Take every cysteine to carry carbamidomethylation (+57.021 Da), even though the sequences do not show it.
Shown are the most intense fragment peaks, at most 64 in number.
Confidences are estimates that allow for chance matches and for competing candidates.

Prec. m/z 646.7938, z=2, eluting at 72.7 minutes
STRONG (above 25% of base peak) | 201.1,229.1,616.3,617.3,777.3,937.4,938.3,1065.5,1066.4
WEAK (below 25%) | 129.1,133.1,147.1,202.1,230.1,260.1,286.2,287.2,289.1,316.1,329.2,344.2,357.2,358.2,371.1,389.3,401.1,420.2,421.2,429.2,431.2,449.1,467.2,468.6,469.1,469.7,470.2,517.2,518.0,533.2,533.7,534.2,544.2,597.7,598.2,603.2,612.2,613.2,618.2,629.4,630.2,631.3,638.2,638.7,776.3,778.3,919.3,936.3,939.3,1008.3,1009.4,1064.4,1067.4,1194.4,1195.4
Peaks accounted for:
m/z 129.1: y1-H2O
m/z 147.1: y1
m/z 201.1: a2
m/z 229.1: b2
m/z 260.1: y2
m/z 286.2: b3
m/z 329.2: a4
m/z 357.2: b4
m/z 420.2: y3
m/z 469.1: y7 2+
m/z 517.2: b5
m/z 597.7: y10 2+
m/z 616.3: y5
m/z 776.3: y6
m/z 919.3: y7-NH3
m/z 936.3: y7
m/z 1064.4: y9
Peptide call: VEGACCPVCLK - very high, 99%
Precursor mass error: +0.6 ppm | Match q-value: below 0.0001 | Species: Mus musculus | Neutral mass: 1291.573 Da | Stretches of unproven order: P7-V8

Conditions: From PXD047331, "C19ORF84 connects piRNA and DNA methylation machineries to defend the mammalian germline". The material is from Mus musculus. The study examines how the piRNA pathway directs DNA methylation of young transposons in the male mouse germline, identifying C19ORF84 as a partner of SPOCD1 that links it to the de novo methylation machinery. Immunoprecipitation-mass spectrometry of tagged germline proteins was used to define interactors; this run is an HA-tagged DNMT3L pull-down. Digest: trypsin. Recorded with HCD fragmentation (instrument: Orbitrap Fusion Lumos). Fragment tolerance: 0.5 m/z.